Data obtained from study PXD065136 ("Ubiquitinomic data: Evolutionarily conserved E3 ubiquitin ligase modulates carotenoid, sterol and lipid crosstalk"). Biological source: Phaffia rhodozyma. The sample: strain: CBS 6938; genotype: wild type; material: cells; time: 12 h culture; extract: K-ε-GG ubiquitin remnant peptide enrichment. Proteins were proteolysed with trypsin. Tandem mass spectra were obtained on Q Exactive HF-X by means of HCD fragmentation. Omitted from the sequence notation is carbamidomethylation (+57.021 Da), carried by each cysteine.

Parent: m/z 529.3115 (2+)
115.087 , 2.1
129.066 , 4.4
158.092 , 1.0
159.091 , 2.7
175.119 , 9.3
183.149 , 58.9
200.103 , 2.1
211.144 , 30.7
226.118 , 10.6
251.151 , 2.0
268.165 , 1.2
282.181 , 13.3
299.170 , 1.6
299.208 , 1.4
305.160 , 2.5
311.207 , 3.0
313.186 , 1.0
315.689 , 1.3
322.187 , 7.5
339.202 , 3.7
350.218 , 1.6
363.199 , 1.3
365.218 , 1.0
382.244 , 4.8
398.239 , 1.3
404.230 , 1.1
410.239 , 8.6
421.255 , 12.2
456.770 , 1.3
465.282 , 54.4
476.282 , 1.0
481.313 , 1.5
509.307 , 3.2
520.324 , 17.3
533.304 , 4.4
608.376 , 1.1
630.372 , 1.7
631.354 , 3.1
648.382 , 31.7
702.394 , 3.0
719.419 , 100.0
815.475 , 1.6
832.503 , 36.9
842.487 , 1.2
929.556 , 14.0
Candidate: GAPLAQVVFR
Confidence: 0.99
Theoretical neutral mass: 1056.6080 Da | Precursor mass error: +0.4 ppm | Bonds covered: 8 of 9 | Protein's organism: Phaffia rhodozyma | Measured neutral mass: 1056.608 Da | Order taken from the database: G1-A2
Marked peaks: 129.07 is b2 | 158.09 is y1-NH3 | 175.12 is y1 | 183.15 is PL-CO internal | 200.10 is AQ internal | 211.14 is PL internal | 226.12 is b3 | 282.18 is APL internal | 299.17 is AQV internal | 305.16 is y2-NH3 | 311.21 is a4 | 313.19 is LAQ internal | 322.19 is y2 | 339.20 is b4 | 382.24 is a5 | 398.24 is AQVV internal | 404.23 is y3-NH3 | 410.24 is b5 | 421.26 is y3 | 456.77 is y8-NH3 2+ | 465.28 is y8 2+ | 509.31 is PLAQV internal | 520.32 is y4 | 608.38 is PLAQVV internal | 631.35 is y5-NH3 | 648.38 is y5 | 702.39 is y6-NH3 | 719.42 is y6 | 815.48 is y7-NH3 | 832.50 is y7 | 929.56 is y8